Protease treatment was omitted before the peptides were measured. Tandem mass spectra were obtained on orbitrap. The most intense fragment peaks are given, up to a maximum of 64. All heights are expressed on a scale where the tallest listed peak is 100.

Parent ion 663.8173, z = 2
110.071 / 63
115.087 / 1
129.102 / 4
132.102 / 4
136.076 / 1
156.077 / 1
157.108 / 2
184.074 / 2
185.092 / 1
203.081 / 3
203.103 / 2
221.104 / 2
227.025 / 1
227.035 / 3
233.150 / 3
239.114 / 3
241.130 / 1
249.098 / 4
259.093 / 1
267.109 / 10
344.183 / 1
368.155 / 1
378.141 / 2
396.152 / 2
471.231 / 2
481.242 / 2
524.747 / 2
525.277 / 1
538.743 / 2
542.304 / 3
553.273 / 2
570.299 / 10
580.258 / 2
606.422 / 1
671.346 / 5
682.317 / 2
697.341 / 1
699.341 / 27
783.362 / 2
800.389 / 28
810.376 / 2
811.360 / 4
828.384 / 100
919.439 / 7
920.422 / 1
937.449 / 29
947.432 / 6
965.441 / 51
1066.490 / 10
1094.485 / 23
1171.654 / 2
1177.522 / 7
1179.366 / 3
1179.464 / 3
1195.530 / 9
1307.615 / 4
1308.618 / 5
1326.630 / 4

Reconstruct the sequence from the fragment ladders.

Neutral precursor mass: 1325.620 Da, from m/z 663.8173 at charge 2+.

b ladder, starting at 1.007 for a proton, read from the N-terminus:
b? 471.231: +470.224 = a stretch that the mass alone does not identify
b? 570.299: +99.068 = V
b? 699.341: +129.042 = E
b? 828.384: +129.043 = E
b? 965.441: +137.057 = H
b? 1094.485: +129.044 = E
b? 1195.530: +101.045 = T
Subtracting water and the last b ion from MH+: 113.09 = L/I

These singly charged ions give only part of the sequence: <470.224>VEEHETL. I and L are not distinguished.

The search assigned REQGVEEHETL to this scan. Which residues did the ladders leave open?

- REQG: calculated 470.224, observed 470.224
Peptide mass: 1325.621 Da (calculated).

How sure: 99%
Peak annotations: 132.102 -> y1+ +L; 233.150 -> y2+ +T; 471.231 -> b4+; 570.299 -> b5+ +V; 699.341 -> b6+ +E; 828.384 -> b7+ +E; 965.441 -> b8+ +H; 1094.485 -> b9+ +E; 1195.530 -> b10+ +T; 344.183 -> y3-H2O+; 481.242 -> y4-H2O+; 553.273 -> b5-NH3+; 682.317 -> b6-NH3+; 810.376 -> b7-H2O+; 811.360 -> b7-NH3+; 947.432 -> b8-H2O+; 538.743 -> b9-H2O++; 1177.522 -> b10-H2O+; 542.304 -> a5+; 671.346 -> a6+; 800.389 -> a7+; 937.449 -> a8+; 1066.490 -> a9+; 1326.630 -> precursor+; 239.114 -> internal EH-CO; 249.098 -> internal EH-H2O; 259.093 -> internal EE; 267.109 -> internal EH; 368.155 -> internal HET; 378.141 -> internal EEH-H2O; 396.152 -> internal EEH; 110.071 -> imm. H